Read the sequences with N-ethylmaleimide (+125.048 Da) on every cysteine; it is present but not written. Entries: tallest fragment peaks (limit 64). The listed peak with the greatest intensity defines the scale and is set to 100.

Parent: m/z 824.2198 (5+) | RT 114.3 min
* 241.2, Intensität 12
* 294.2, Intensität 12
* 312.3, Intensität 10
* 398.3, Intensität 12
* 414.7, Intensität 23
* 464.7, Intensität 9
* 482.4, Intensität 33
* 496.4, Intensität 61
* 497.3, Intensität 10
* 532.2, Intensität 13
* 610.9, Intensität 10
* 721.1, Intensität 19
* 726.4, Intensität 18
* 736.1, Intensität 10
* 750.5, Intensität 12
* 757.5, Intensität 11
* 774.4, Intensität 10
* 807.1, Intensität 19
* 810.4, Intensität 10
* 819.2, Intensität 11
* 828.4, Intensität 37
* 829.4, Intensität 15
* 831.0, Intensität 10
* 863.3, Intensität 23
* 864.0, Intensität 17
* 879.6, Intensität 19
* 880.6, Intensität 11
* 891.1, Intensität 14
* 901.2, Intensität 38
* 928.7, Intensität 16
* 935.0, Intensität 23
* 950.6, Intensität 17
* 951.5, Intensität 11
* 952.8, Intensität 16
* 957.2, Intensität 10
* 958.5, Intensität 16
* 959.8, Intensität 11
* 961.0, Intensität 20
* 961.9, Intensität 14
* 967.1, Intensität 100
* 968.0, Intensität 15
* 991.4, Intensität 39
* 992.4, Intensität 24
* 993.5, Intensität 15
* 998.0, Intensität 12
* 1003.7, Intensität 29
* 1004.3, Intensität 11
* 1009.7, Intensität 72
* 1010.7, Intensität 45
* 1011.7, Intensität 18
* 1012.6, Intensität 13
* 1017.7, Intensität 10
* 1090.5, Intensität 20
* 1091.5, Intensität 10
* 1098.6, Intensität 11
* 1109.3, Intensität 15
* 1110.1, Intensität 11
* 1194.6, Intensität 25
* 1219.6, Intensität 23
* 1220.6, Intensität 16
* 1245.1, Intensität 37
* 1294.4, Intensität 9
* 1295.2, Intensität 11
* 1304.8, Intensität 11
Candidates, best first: {"(ac)-VM(ox)DRPGNYVEPTIVTGLGHDASIAHTETFAPILYVFK": 0.35}
Precursor neutral mass: 4116.063 Da
Assigned peaks: 294.2 is y2, 879.6 is y7, 950.6 is y8, 819.2 is y14++, 1109.3 is y20++, 1194.6 is y22++, 1245.1 is y23++, 1294.4 is y24++, 901.2 is y25+++, 967.1 is y27+++, 828.4 is b7, 414.7 is b7++, 991.4 is b8, 496.4 is b8++, 1090.5 is b9, 1219.6 is b10, 810.4 is b7-H2O, 829.4 is b7 isotope, 880.6 is y7 isotope, 951.5 is y8 isotope, 992.4 is b8 isotope, 1091.5 is b9 isotope, 1220.6 is b10 isotope

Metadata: Species in the dataset: Homo sapiens and Mus musculus. The study asks whether disrupting selenocysteine metabolism upstream of GPX4 drives oxidative cell death, measuring protein S-cysteinylation. PSTK-knockout human HT-1080 cells and Txnrd1-knockout mouse Pfa1 cells were treated with or without buthionine sulfoximine to deplete glutathione, in the presence of liproxstatin-1, and cysteinylated, NEM-capped and unmodified cysteines were quantified in the same run. The enzyme used for digestion was trypsin. The fragmentation method was HCD, and the measurements were made on Orbitrap Fusion Lumos. MS2 resolution: low (0.5 m/z tolerance).